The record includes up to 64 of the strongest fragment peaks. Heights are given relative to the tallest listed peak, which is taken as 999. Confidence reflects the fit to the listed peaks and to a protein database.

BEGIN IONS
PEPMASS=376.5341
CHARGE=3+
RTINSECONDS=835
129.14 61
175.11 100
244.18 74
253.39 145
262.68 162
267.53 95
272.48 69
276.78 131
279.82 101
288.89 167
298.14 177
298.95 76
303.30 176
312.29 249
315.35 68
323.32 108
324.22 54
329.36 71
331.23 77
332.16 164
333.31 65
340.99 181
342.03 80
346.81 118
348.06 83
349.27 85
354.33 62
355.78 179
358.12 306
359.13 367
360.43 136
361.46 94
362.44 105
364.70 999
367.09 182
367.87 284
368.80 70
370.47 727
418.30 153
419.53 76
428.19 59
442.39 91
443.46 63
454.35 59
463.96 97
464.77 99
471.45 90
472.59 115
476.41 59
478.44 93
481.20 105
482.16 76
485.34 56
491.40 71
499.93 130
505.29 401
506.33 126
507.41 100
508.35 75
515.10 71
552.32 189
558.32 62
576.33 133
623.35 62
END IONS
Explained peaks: 331.23 y3; 418.30 y4; 505.29 y5; 576.33 y6; 288.89 y6++; 367.87 y8++; 481.20 b6; 552.32 b7; 276.78 b7++; 623.35 b8; 312.29 b8++; 355.78 b9++; 491.40 b12++; 129.14 y1-H2O; 370.47 prec-H2O+++; 506.33 y5 M+1
Sequence: AAHGGSAASSALK
Chance of being right: 0.99
Other candidates: none
Mods: none | Calculated mass: 1126.5731 Da | Intensity explained: 34% | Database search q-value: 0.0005

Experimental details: Spectra were recorded on Orbitrap Fusion ETD using CID fragmentation. MS2 resolution: low (0.5 m/z tolerance). The peptides are synthetic standards.